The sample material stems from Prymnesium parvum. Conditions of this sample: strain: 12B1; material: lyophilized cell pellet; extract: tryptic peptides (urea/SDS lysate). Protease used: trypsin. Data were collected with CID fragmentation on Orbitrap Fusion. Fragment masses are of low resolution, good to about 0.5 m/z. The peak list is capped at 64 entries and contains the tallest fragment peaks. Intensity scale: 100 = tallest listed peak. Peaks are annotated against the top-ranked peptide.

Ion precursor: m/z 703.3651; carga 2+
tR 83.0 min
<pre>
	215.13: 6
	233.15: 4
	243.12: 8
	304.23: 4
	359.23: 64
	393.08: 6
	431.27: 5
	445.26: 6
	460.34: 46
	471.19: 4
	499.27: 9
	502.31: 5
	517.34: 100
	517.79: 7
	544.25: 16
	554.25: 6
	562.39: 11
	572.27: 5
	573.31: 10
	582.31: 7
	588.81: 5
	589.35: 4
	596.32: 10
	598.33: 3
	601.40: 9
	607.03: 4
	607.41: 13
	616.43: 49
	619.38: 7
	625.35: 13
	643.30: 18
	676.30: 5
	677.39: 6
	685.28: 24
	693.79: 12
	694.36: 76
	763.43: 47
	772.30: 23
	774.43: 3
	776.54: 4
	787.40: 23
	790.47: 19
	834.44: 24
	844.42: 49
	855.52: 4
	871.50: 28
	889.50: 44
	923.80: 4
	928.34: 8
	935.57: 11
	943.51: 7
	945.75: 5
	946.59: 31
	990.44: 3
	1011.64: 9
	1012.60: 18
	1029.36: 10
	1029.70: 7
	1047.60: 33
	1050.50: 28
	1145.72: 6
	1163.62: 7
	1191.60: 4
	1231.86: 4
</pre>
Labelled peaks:
mz,ion
359.23,y3
460.34,y4
517.34,y5
616.43,y6
763.43,y7
834.44,y8
935.57,y9
1050.50,y10
1163.62,y11
582.31,y11²⁺
243.12,b2
471.19,b4
572.27,b5
643.30,b6
790.47,b7
889.50,b8
946.59,b9
1047.60,b10
499.27,y5-H2O
598.33,y6-H2O
1145.72,y11-H2O
554.25,b5-H2O
625.35,b6-H2O
871.50,b8-H2O
1029.70,b10-H2O
215.13,a2
694.36,prec-H2O²⁺
Proposed peptides:
#1 ELIDTAFVGTPSR, probability 0.99
Theoretical neutral mass: 1404.7249 Da
Mass error: -6.6 ppm
Share of listed intensity explained: 67%
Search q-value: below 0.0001
From protein: glutamate synthase (ferredoxin) (AB1Y20_015122, A0AB34JWX6)
Position in protein: 806-818
Stretches of unproven order: E1-L2, P11-R13